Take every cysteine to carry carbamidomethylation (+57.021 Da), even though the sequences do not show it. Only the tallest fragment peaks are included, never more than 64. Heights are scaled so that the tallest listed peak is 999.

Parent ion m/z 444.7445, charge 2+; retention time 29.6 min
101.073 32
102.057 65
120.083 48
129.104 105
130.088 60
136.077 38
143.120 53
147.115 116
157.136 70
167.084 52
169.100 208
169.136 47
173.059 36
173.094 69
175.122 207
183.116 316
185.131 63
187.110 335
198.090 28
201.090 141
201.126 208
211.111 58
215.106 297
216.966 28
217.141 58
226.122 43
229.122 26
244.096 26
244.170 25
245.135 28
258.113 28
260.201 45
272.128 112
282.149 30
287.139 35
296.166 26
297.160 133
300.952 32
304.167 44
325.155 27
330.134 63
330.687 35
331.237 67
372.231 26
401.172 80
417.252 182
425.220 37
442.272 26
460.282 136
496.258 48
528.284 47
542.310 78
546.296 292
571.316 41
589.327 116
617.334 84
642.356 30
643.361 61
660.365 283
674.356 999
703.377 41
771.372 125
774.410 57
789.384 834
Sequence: EVAEEAIK
Estimated confidence: 0.99
Error: +16.2 ppm
Matched intensity: 20%
Backbone bonds with an ion: 6 of 7
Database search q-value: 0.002
Protein's organism: Brochothrix thermosphacta
Peak annotations: 102.057 is a1 | 129.104 is y1-H2O | 130.088 is y1-NH3 | 147.115 is y1 | 201.126 is a2 | 211.111 is b2-H2O | 229.122 is b2 | 260.201 is y2 | 282.149 is b3-H2O | 330.687 is y6++ | 331.237 is y3 | 442.272 is y4-H2O | 460.282 is y4 | 571.316 is y5-H2O | 589.327 is y5 | 642.356 is y6-H2O | 660.365 is y6

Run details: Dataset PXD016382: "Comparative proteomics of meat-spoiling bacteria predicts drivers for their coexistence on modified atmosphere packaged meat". Experimental condition: material: bacterial cells; medium: meat simulation medium; time: exponential growth phase. Cleaved with trypsin. Measured on Q Exactive HF-X (HCD).